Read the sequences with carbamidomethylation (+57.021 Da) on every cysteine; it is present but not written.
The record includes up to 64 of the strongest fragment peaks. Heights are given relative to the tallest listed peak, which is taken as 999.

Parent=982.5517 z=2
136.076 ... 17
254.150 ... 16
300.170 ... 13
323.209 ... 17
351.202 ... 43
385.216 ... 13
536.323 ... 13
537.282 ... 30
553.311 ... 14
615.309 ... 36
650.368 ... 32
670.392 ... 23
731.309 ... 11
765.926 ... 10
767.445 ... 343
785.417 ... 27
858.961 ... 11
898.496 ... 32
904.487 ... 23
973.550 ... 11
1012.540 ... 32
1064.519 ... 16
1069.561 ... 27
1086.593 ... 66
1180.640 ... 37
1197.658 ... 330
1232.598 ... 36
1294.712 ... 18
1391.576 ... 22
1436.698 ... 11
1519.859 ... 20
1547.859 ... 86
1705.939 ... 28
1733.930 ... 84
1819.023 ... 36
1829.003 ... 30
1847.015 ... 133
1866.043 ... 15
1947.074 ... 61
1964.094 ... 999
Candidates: {"RVETEGILNGKPPGVWLV": "confident, 99%"}
PTMs: none
Chemical formula: C90H146N24O25
Theoretical neutral mass: 1963.0891 Da
Precursor mass error: -0.1 ppm
Intensity explained: 89%
Bonds covered: 11 of 17
Protein match: Crk-like protein (NEMVEDRAFT_v1g233027, A7SCW1)
Position in protein: 16-33
Stretches of unproven order: R1-E3, T4-E5, G6-I7, P13-V15
Fragment matches: [(670.392, "y6"), (767.445, "y7"), (385.216, "b3"), (615.309, "b5"), (785.417, "b7"), (898.496, "b8"), (1012.540, "b9"), (1069.561, "b10"), (1197.658, "b11"), (1294.712, "b12"), (1547.859, "b15"), (1733.930, "b16"), (1847.015, "b17"), (1180.640, "b11-17"), (858.961, "b16-17^2"), (1829.003, "b17-18"), (1519.859, "a15"), (1705.939, "a16"), (1819.023, "a17"), (973.550, "p-18^2"), (1964.094, "p"), (254.150, "PGV internal"), (300.170, "WL internal"), (323.209, "KPP internal"), (351.202, "PPGV internal"), (537.282, "PPGVW internal"), (553.311, "PGVWL internal"), (650.368, "PPGVWL internal")]

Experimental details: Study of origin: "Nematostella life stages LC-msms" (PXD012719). The sample under study is from Nematostella vectensis. The protein sample was treated with trypsin for digestion. Acquired on Q Exactive. Multiply charged fragments may be listed at their singly charged m/z, since the data were charge-deconvoluted.